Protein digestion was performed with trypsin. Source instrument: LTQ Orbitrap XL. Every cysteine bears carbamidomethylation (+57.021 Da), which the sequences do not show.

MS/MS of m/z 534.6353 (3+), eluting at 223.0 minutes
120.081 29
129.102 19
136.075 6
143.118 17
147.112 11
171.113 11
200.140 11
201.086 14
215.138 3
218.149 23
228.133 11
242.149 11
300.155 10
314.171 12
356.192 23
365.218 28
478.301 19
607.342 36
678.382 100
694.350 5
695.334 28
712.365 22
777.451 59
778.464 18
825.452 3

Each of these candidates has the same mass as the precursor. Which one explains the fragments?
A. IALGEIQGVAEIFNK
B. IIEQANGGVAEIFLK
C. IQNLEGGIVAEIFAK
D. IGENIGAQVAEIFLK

Answer C: IQNLEGGIVAEIFAK. Matched b and y ions per candidate: 1 for A, 1 for B, 11 for C and 3 for D.

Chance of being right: 99%
Marked peaks: immonium F = 120.081, y1-H2O+ = 129.102, internal-GI-CO = 143.118, y1+ = 147.112, internal-GI = 171.113, y2-H2O+ = 200.140, internal-AE = 201.086, y2+ = 218.149, internal-NL = 228.133, b2+ = 242.149, internal-LEG = 300.155, internal-AEI = 314.171, b3+ = 356.192, y3+ = 365.218, y4+ = 478.301, y5+ = 607.342, y6+ = 678.382, b7-H2O+ = 694.350, b7-NH3+ = 695.334, b7+ = 712.365, y7+ = 777.451, b8+ = 825.452